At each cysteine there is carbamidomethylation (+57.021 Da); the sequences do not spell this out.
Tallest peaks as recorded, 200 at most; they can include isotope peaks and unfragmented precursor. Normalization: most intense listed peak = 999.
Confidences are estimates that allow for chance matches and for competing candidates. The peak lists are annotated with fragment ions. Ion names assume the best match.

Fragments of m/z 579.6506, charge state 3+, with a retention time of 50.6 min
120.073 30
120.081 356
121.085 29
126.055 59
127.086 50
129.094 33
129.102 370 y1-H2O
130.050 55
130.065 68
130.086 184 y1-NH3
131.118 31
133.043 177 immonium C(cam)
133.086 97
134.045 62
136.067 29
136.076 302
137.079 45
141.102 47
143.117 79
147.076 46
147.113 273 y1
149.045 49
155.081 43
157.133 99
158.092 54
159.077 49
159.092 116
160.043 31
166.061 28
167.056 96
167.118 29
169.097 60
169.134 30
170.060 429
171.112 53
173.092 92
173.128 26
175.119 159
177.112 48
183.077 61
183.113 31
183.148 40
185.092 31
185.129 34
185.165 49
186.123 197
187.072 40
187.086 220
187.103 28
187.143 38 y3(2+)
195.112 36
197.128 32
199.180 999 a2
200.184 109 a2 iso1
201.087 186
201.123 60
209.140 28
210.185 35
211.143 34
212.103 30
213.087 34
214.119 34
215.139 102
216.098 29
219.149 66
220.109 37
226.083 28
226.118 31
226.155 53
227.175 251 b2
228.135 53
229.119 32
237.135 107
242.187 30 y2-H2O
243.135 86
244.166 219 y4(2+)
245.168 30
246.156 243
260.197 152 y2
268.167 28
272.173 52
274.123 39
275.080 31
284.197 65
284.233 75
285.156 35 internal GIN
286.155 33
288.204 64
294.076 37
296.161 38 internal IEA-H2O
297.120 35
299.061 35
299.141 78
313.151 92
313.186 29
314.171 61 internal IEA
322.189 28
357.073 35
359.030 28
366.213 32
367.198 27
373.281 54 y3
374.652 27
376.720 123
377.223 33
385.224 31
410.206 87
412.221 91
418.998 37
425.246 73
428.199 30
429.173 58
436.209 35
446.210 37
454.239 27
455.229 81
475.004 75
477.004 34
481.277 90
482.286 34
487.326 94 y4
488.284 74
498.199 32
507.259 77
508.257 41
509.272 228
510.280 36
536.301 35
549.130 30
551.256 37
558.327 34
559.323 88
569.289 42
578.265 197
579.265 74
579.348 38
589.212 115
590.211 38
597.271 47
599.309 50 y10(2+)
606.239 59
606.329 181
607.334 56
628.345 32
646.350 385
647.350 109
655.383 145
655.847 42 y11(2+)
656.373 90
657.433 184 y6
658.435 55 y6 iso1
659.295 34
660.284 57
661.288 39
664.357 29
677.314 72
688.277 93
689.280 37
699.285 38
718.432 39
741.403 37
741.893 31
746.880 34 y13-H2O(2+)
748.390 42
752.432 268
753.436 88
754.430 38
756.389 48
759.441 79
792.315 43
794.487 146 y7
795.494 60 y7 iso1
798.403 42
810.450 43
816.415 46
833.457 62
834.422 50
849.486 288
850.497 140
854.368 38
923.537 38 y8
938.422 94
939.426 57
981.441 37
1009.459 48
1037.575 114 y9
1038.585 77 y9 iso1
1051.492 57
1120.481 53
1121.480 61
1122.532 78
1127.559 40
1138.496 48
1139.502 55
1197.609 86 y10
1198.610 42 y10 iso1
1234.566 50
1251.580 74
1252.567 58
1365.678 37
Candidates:
- LIEALCNEHGINLLK (prob. 99%)
Modified residues: only the fixed ones
Formula: C76H129N21O23S
Explained intensity: 25%
Cleavages seen: 11 of 14
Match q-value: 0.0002
Order not fixed by the main ion series: E3-A4, G10-I11

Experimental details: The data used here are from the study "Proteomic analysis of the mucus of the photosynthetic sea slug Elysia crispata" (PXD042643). Sample species: Elysia crispata. The study characterises the protein composition of mucus secreted by the photosynthetic sea slug Elysia crispata. Mucus was collected from laboratory-reared adults as three pooled samples (seven animals each) to assess sampling reproducibility and annotate mucus protein functions. Sample details: material: mucus; time: adult. The proteins were cleaved with trypsin. Instrument: Q Exactive, HCD.